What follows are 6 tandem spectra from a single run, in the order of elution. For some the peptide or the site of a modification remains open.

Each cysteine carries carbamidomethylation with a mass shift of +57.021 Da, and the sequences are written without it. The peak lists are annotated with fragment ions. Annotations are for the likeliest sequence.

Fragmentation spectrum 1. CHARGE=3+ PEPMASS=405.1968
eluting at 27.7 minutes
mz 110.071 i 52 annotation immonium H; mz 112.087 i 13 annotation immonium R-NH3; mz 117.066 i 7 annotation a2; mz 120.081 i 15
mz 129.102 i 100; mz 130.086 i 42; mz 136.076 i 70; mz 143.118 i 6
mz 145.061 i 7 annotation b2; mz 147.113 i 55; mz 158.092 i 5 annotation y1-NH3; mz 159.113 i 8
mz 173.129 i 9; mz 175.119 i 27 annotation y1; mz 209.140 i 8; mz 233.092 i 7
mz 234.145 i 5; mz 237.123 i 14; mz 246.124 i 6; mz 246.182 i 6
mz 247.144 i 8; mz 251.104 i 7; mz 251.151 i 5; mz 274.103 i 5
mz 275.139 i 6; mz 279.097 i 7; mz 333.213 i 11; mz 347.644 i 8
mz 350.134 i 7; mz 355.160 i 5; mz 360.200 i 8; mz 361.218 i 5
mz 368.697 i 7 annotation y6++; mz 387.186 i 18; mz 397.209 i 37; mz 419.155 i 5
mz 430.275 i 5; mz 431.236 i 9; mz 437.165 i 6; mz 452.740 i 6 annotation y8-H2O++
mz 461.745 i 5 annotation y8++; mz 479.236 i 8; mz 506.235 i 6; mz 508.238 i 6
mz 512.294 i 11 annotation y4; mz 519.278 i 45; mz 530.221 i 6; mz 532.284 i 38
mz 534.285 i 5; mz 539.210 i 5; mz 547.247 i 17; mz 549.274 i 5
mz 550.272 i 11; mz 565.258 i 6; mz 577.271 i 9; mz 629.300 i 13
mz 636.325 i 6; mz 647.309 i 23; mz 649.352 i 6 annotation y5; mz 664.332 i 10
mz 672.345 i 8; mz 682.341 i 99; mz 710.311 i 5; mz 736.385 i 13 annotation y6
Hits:
1) SGM(ox)SVSHSHIR	likely

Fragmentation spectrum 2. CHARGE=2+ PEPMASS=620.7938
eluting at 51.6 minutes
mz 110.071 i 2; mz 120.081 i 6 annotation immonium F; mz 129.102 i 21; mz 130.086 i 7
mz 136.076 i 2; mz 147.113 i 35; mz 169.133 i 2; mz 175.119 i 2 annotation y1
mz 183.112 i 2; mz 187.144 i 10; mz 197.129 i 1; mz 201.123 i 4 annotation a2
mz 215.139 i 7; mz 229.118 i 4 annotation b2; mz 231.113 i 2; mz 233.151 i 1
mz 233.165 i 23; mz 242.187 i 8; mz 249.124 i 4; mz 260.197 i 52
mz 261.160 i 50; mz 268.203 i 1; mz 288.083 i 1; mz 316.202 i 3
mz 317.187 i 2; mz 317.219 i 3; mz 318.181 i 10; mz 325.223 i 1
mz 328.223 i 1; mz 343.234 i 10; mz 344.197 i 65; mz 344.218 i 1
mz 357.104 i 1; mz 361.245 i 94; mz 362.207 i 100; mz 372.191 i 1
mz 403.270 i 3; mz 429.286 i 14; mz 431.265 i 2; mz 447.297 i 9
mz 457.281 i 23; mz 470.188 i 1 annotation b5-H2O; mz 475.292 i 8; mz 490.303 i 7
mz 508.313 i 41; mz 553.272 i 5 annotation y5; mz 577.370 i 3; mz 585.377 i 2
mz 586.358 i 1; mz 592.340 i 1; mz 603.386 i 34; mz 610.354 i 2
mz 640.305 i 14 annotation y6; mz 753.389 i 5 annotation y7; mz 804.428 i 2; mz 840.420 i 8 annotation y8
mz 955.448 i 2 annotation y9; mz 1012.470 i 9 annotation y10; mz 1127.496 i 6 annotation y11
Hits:
1) LDGDSLSGSFSR	probable
Protein match: AMMECR1 domain-containing protein (Q6EXA5)

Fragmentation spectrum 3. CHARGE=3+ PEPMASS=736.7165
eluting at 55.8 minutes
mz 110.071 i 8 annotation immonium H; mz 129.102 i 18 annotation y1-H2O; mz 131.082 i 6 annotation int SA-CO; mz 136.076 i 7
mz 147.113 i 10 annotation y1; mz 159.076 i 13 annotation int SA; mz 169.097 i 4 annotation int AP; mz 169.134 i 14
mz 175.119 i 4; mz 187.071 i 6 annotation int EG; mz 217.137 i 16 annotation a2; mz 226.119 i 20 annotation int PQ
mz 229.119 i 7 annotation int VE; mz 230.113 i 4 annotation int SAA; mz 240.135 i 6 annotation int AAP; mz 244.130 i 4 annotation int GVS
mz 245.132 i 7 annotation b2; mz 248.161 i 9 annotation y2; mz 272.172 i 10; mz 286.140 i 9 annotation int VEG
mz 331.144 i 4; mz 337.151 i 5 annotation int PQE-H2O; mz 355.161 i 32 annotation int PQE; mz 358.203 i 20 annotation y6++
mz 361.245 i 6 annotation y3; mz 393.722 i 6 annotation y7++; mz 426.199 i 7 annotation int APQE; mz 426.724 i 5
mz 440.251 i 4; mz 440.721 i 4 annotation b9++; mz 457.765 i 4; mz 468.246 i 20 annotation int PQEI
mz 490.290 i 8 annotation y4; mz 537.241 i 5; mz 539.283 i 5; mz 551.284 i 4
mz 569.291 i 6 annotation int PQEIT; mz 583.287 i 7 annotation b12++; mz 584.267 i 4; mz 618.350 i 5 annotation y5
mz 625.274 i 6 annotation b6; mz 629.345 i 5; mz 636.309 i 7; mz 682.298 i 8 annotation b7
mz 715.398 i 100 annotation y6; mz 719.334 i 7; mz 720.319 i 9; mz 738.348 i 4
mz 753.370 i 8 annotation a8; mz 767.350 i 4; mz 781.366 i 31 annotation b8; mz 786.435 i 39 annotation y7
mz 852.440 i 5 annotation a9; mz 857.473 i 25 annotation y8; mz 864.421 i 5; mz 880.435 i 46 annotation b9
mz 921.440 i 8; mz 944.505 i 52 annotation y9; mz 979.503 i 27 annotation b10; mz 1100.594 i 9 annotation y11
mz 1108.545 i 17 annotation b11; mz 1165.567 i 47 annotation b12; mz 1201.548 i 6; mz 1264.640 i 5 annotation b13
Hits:
1) LMAGDHGVVVEGVSAAPQEITK	confident
Protein match: Nicotinate-nucleotide--dimethylbenzimidazole phosphoribosyltransferase (cobT, A0A857DIK5)

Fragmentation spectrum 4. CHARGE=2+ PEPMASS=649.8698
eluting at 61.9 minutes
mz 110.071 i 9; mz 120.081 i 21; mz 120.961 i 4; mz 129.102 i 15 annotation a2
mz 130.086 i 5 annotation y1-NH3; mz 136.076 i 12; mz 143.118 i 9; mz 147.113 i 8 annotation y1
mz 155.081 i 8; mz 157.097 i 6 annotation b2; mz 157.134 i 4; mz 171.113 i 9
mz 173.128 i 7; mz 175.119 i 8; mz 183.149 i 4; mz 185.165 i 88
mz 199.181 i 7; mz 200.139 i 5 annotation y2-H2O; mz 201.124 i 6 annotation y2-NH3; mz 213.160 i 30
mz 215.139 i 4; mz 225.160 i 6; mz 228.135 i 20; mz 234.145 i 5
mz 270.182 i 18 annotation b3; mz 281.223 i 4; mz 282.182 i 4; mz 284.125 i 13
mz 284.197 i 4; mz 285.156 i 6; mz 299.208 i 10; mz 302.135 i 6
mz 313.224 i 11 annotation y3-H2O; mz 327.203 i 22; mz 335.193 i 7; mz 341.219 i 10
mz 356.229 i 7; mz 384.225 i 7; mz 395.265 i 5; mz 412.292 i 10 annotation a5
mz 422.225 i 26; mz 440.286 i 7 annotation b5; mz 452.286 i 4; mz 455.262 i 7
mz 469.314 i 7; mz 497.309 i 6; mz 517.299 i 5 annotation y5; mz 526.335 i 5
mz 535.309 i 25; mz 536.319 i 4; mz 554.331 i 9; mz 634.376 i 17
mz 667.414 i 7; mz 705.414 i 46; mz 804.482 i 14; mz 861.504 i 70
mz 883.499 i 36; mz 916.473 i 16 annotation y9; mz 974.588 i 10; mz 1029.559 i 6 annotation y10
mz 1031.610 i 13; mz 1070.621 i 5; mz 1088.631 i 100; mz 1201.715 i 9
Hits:
1) GVLLGENVADLAK	probable
Protein match: 4Fe-4S dicluster domain-containing protein (GQ588_09500, A0A857DHM4)

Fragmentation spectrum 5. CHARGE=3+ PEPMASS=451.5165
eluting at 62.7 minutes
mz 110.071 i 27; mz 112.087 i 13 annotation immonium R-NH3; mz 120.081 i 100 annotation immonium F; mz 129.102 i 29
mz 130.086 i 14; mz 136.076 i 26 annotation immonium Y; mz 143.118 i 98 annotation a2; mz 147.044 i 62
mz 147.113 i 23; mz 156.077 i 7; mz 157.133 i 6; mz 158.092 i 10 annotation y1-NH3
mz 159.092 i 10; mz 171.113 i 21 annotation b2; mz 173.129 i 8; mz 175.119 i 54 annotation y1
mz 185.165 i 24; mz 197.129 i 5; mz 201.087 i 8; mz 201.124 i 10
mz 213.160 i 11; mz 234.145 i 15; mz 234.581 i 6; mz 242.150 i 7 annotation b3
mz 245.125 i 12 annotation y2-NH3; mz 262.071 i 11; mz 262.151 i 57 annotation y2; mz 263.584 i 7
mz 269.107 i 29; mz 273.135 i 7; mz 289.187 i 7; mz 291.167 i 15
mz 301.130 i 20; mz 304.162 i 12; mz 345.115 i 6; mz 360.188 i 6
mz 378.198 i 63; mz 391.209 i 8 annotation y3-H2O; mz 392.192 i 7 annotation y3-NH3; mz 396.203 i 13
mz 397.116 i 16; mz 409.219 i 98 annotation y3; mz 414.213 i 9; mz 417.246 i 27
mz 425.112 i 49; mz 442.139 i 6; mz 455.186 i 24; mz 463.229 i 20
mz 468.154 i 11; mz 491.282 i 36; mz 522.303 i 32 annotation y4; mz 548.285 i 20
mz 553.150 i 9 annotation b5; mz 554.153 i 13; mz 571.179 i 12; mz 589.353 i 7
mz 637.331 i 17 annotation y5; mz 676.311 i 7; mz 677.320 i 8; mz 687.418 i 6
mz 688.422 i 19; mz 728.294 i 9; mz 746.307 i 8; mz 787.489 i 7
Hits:
1) GLAEEYDLFSR plus an iron(III) ion in place of three protons (+52.911 Da), site not determined	probable
Protein match: Citrate synthase (GQ588_13430, A0A857DME7)

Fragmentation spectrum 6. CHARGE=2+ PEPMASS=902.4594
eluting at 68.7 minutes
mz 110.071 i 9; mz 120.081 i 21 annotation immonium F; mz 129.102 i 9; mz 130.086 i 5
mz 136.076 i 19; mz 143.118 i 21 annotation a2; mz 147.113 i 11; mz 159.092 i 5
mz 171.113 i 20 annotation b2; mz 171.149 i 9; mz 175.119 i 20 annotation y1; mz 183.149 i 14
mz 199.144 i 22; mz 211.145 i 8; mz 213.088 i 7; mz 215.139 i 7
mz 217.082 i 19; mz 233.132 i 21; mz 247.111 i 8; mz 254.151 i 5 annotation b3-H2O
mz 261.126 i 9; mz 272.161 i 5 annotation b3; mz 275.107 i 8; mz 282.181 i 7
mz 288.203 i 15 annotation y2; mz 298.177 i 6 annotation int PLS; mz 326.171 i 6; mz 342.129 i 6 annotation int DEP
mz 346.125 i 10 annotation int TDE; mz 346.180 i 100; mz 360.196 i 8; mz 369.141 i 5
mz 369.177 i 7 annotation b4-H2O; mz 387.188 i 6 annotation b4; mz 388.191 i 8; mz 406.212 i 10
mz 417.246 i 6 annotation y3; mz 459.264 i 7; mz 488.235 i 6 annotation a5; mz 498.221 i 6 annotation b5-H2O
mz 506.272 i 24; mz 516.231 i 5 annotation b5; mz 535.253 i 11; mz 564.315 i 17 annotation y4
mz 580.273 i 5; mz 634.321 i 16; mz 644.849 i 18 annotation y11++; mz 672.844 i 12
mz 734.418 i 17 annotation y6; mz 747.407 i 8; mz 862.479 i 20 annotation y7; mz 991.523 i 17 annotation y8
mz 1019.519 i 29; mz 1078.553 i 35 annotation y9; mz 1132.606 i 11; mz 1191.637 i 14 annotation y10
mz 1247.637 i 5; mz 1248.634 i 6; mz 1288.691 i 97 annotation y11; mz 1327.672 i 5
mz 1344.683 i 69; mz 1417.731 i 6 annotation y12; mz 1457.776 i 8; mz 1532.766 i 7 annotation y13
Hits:
1) GITDEPLSEQGIFELR	confident
Protein match: Histidine phosphatase family protein (GQ588_08415, A0A857DH71)

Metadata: The sample under study is from Dehalobacter restrictus. Peptides were produced with trypsin as the protease. Instrument used: Orbitrap Exploris 480. Fragmentation used: HCD.